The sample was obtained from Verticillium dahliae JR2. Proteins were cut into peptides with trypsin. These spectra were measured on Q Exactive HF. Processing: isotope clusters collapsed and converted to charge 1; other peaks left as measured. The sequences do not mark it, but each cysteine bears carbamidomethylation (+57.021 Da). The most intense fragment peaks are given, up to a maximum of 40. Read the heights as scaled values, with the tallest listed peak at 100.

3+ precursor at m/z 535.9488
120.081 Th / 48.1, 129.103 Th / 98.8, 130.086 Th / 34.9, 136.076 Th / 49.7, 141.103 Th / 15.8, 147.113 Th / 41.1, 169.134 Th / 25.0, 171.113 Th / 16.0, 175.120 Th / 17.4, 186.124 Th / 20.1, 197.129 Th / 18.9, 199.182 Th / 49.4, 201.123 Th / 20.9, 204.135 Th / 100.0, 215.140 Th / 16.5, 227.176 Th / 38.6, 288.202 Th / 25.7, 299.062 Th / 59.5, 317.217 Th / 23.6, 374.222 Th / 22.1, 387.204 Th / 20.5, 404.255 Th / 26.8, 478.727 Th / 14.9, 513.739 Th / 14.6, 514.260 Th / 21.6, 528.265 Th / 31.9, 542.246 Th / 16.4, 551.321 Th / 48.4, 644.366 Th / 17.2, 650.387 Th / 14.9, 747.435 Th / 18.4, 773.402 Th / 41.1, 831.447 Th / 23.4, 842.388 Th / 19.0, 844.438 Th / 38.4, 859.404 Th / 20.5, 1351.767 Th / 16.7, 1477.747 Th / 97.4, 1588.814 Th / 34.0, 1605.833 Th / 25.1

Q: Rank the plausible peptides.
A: KGDRWESPVFSIGK, 0.99

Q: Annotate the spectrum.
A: {"immonium F": 120.081, "y1-H2O+": 129.103, "y1-NH3+": 130.086, "y1+": 147.113, "internal PV-CO": 169.134, "internal IG": 171.113, "b2+": 186.124, "internal PV": 197.129, "internal SI": 201.123, "y2+": 204.135, "y3+": 317.217, "y7++": 374.222, "y4+": 404.255, "b8++": 478.727, "b9++": 528.265, "y5+": 551.321, "y6+": 650.387, "y7+": 747.435, "b7-NH3+": 842.388, "b7+": 859.404, "y13+": 1477.747, "p+": 1605.833}

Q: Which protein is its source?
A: Uncharacterized protein (BJF96_g1840, A0A2J8DXG3), residues 777 to 790.

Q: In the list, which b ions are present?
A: b2, b7, b8 and b9.

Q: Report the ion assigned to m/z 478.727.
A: m/z 478.727 is b8++: the first 8 residues (KGDRWESP), charge 2+.

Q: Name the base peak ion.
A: m/z 204.135 corresponds to y2+, i.e. the last 2 residues (GK), charge 1+.